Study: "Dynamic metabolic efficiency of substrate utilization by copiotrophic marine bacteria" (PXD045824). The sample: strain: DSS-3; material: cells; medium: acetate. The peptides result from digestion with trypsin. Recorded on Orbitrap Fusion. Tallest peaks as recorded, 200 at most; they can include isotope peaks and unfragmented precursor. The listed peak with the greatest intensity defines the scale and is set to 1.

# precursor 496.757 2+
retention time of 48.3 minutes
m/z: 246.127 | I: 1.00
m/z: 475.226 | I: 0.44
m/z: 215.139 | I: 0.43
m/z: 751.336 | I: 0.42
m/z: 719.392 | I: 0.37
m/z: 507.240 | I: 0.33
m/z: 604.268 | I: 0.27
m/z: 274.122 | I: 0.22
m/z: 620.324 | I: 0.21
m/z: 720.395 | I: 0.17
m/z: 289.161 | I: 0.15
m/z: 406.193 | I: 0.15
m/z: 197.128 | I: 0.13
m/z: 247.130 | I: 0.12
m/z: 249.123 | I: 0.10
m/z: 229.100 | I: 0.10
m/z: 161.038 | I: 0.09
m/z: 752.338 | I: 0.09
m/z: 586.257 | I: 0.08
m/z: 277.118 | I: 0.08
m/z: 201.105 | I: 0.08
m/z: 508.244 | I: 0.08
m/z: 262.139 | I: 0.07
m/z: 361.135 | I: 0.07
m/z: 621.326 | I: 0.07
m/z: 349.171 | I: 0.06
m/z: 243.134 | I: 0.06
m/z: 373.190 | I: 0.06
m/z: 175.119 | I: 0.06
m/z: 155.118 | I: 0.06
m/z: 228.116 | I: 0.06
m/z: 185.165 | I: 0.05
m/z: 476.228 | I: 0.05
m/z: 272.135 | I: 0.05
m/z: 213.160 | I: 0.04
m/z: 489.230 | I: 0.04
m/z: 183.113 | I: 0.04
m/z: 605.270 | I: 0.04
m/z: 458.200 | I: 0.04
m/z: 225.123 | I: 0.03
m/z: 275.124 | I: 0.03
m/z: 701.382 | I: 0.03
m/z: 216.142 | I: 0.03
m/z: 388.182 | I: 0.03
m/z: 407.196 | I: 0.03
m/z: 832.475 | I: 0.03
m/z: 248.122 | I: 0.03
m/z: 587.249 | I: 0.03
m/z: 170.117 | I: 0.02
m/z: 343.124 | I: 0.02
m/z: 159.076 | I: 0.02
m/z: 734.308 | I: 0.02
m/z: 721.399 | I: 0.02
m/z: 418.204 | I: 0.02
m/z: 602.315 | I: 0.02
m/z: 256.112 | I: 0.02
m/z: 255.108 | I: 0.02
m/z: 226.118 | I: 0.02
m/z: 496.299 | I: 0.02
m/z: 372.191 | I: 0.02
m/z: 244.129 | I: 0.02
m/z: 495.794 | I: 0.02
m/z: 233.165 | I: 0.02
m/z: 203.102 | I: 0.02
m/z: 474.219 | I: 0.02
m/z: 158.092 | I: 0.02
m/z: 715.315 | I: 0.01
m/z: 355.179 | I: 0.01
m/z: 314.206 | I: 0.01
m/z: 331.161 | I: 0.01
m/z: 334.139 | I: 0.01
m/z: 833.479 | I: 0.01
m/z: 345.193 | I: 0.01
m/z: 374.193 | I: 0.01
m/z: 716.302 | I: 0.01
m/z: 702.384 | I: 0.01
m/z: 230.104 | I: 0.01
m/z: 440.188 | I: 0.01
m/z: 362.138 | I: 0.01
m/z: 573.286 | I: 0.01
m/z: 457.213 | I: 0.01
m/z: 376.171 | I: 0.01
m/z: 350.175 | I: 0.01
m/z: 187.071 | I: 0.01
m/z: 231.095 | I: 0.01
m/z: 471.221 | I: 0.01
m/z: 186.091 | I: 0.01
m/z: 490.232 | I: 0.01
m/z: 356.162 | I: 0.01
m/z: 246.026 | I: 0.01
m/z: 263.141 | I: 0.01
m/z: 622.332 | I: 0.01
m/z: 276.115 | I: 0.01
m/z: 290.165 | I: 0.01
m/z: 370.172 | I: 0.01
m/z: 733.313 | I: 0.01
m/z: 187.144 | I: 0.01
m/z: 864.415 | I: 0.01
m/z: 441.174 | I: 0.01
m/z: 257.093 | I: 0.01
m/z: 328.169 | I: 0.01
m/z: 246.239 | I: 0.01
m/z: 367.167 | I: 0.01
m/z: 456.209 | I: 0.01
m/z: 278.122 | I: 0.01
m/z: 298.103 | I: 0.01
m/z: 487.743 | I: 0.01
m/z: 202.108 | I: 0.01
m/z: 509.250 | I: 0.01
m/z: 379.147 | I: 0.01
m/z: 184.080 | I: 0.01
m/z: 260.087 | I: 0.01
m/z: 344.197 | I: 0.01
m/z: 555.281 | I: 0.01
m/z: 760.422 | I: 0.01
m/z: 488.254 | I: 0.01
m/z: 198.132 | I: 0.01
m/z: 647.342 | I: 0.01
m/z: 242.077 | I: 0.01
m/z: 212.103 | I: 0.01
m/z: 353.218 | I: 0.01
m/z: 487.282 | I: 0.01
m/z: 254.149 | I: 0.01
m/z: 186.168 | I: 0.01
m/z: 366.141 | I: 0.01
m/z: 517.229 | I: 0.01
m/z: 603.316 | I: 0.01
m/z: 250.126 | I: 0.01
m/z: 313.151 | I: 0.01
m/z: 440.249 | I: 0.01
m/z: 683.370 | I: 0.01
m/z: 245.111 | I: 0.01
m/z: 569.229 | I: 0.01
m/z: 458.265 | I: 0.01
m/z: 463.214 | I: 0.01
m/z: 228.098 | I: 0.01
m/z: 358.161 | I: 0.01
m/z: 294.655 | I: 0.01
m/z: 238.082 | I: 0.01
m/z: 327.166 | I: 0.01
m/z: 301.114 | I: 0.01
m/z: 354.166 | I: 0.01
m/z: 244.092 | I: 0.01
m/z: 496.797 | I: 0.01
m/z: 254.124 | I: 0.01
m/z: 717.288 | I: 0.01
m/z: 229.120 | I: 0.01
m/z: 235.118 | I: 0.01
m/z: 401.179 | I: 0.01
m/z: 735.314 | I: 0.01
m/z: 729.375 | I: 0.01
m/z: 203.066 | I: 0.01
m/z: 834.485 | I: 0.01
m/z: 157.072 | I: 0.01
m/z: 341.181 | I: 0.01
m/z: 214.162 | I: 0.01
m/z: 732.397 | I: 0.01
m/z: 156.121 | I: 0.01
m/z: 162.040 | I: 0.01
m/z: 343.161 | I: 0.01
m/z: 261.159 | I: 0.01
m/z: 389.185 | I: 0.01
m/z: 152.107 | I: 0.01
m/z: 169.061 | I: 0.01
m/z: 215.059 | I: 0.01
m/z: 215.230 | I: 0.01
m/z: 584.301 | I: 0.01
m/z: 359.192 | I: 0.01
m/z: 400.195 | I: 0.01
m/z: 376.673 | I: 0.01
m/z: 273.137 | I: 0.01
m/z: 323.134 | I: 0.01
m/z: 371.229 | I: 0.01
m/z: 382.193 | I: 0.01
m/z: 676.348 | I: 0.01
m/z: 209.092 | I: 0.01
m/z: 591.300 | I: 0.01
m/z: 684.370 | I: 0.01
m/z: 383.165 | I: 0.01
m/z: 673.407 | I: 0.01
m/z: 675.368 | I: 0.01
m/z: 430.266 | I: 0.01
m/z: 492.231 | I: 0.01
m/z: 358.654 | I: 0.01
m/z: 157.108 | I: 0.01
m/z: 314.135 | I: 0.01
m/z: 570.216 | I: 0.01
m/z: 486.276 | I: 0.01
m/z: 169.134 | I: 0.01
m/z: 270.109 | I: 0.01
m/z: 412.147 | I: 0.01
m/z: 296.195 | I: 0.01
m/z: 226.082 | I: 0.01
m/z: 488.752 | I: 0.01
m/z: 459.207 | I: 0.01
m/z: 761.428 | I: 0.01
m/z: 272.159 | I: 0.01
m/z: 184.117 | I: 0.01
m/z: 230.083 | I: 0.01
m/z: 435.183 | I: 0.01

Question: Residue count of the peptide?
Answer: The peptide has 9 residues.

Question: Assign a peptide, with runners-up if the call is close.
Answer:
1. C[Carbamidomethyl]IVITGSDK	confident

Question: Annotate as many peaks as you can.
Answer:
262.139	y2
349.171	y3
406.193	y4
507.240	y5
254.124	y5^2
620.324	y6
719.392	y7
832.475	y8
274.122	b2
373.190	b3
486.276	b4
244.129	y2-H2O
245.111	y2-NH3
331.161	y3-H2O
388.182	y4-H2O
489.230	y5-H2O
602.315	y6-H2O
701.382	y7-H2O
256.112	b2-H2O
355.179	b3-H2O
246.127	a2
345.193	a3
159.076	internal TG
185.165	internal IV-CO
187.144	internal IT-CO
197.128	internal IT-H2O
203.066	internal SD
213.160	internal IV
215.139	internal IT
242.077	internal GSD-H2O
254.149	internal ITG-H2O
260.087	internal GSD
272.159	internal ITG
296.195	internal VIT-H2O
314.206	internal VIT
359.192	internal ITGS
361.135	internal TGSD
371.229	internal VITG
186.168	internal IV-CO isotope
198.132	internal IT-H2O isotope
214.162	internal IV isotope
216.142	internal IT isotope
247.130	a2 isotope
263.141	y2 isotope
275.124	b2 isotope
350.175	y3 isotope
362.138	internal TGSD isotope
374.193	b3 isotope
389.185	y4-H2O isotope
407.196	y4 isotope
490.232	y5-H2O isotope
508.244	y5 isotope
509.250	y5 2nd isotope
603.316	y6-H2O isotope
621.326	y6 isotope
622.332	y6 2nd isotope
702.384	y7-H2O isotope
720.395	y7 isotope
721.399	y7 2nd isotope
833.479	y8 isotope
834.485	y8 2nd isotope
Probable second peptide in the scan: EIFEGENR/2 at m/z 497.23, with y1 175.119, b2 243.134, y2 289.161, y3 418.204, y4 475.226, y5 604.268, y6 751.336, y7 864.415